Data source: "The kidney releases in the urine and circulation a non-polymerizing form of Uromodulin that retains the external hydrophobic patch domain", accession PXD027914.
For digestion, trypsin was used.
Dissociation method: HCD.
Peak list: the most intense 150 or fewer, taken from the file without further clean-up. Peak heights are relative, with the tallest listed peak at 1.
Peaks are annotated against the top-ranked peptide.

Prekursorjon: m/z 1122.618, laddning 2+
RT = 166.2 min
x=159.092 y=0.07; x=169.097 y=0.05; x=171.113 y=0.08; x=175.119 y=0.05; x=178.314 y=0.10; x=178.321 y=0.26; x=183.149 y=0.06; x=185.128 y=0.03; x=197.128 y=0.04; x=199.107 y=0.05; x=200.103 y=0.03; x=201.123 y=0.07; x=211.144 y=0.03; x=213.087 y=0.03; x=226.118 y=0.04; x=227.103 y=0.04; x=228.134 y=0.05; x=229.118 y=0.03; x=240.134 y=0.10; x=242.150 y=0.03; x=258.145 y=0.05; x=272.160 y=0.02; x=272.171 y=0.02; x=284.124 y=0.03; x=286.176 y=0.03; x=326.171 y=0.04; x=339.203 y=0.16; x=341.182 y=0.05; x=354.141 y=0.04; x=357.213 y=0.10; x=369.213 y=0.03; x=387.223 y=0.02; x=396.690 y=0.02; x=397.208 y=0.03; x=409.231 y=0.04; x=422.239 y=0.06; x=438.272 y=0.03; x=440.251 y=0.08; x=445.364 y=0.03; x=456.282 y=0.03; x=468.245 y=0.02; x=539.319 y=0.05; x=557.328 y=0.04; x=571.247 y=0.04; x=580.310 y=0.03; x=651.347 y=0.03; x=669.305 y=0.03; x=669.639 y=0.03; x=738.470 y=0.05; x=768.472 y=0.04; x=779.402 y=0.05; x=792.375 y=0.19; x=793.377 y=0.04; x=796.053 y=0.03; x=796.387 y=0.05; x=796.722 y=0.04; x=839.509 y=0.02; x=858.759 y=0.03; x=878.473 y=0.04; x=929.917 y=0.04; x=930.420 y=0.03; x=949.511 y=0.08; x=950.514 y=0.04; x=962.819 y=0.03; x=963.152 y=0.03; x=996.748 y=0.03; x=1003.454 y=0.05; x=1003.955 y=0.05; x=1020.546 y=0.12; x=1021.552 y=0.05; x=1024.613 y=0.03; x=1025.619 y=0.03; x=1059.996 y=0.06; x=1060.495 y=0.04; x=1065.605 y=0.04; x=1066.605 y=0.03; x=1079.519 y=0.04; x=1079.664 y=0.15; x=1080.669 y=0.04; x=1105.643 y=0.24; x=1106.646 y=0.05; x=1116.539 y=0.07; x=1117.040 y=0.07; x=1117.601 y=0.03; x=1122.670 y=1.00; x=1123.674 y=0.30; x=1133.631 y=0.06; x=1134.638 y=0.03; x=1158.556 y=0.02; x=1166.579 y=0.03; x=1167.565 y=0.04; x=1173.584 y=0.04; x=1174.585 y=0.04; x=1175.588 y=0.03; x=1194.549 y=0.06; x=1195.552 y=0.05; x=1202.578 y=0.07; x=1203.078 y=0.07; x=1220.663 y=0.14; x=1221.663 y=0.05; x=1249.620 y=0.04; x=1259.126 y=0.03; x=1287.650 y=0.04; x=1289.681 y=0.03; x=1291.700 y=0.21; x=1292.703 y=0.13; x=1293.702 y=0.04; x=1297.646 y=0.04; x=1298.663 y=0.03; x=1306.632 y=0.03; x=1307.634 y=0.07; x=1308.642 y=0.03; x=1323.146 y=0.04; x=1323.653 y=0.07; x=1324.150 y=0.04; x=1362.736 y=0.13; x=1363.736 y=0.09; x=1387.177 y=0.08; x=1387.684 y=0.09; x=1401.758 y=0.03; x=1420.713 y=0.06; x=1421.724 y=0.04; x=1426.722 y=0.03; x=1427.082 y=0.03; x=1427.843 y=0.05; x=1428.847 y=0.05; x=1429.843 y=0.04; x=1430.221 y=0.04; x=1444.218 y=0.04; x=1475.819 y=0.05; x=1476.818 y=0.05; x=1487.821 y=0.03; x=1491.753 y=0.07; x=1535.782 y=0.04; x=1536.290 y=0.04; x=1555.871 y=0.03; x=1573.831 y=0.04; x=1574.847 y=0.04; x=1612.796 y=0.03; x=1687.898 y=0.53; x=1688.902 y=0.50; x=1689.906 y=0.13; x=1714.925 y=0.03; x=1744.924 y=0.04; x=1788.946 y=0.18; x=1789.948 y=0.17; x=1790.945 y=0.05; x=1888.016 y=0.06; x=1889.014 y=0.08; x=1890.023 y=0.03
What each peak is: 175.12: y1 +R, 580.31: y4 +YLE, 651.35: y5 +A, 779.40: y6 +Q, 878.47: y7 +V, 949.51: y8 +A, 1020.55: y9 +A, 1133.63: y10 +L, 1220.66: y11 +S, 1291.70: y12 +A, 1362.74: y13 +A, 1475.82: y14 +L, 1687.90: y16 +PD, 1788.95: y17 +T, 1888.02: y18 +V, 171.11: b2 +AV, 258.15: b3 +S, 357.21: b4 +V, 456.28: b5 +V, 557.33: b6 +T, 1573.83: y15-NH3, 240.13: b3-H2O, 339.20: b4-H2O, 438.27: b5-H2O, 539.32: b6-H2O, 242.15: int. AAV, 272.16: int. ASL, 286.18: int. VSV, 326.17: int. PDL, 387.22: int. SVVT, 397.21: int. PDLA, 468.25: int. PDLAA, 950.51: y8 isotope, 1021.55: y9 isotope, 1134.64: y10 isotope, 1221.66: y11 isotope, 1292.70: y12 isotope, 1293.70: y12 2nd isotope, 1363.74: y13 isotope, 1476.82: y14 isotope, 1574.85: y15-NH3 isotope, 1688.90: y16 isotope, 1689.91: y16 2nd isotope, 1789.95: y17 isotope, 1790.95: y17 2nd isotope, 1889.01: y18 isotope, 1890.02: y18 2nd isotope
Sequence: AVSVVTPDLAASLAAVQAYLER (99%)
Modified residues: none
Molecular formula: C100H166N26O32
Bond coverage: 17 of 21
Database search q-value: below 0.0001
Stretches of unproven order: A1-V2, P7-D8, Y19-E21